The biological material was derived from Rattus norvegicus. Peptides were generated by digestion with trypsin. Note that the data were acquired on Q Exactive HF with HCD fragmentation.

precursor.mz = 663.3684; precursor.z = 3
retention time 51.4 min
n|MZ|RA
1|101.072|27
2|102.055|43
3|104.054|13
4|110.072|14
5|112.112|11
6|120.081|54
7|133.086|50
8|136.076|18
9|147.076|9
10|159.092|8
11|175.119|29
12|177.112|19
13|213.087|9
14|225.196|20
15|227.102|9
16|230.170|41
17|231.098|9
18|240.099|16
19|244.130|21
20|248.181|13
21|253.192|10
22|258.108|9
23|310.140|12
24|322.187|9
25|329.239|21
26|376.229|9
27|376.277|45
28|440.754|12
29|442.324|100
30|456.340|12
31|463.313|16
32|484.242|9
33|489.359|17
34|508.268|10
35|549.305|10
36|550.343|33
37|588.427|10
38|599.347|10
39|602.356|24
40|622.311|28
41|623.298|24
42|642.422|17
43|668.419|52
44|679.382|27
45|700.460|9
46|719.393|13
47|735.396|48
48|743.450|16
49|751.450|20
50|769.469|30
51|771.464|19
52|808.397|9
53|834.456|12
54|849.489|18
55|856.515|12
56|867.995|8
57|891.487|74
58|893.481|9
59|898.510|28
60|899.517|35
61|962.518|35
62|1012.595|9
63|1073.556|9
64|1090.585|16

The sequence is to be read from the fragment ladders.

The precursor, m/z 663.3684 with charge state 3+, has neutral mass 1987.083 Da.

The y series goes from the C-terminus, and its starting value is water plus a proton (19.018):
y1 175.119: +156.101 = R
y2 322.187: +147.068 = F
y3 508.268: +186.081 = W
y4 622.311: +114.043 = N
y5 735.396: +113.085 = L/I
y? 891.487: +156.091 = a mass that would fit R, or G + V
y? 962.518: +71.031 = A
y? 1090.585: +128.067 = Q
Mass difference, last y ion to MH+: 897.51 = a stretch that the mass alone does not identify

b series (read from the N-terminus; start 1.007, a proton):
b1 329.239: +328.232 = V with the terminal +229.16
b2 442.324: +113.085 = L/I
b4 668.419: +226.095 = a mass that would fit E + P
b5 769.469: +101.050 = T
b6 898.510: +129.041 = E

Together the steps give (tmt)-VL{226.095}TEQA{156.091}LNWFR, with each open stretch written as its mass. Any L could be I.

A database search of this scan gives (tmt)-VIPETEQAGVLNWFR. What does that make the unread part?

Gap 226.095 -> PE (226.095)
Gap 156.091 -> GV (156.090)
Total: 1987.073 Da calculated, 1987.083 Da from the precursor.

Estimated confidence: 99%
Fragment annotation:
- y1, 175.12
- y2, 322.19
- y3, 508.27
- y4, 622.31
- y5, 735.40
- y7, 891.49
- y8, 962.52
- y9, 1090.59
- b1, 329.24
- b2, 442.32
- b4, 668.42
- b5, 769.47
- b6, 898.51
- y9-NH3, 1073.56
- b5-H2O, 751.45
- internal ET-H2O, 213.09
- internal PE, 227.10
- internal ET, 231.10
- internal EQ-H2O, 240.10
- internal EQ, 258.11
- Q immonium, 101.07
- E immonium, 102.06
- F immonium, 120.08
- W immonium, 159.09
- cleaved tag, 230.17
Probably mixed in: (tmt)-LLWEQLQGLESSK(tmt), 3+, precursor 663.72. Ions: y1 376.28, b2 456.34, y3 550.34, b3 642.42, y4 679.38, b4 771.46, y6 849.49, b5 899.52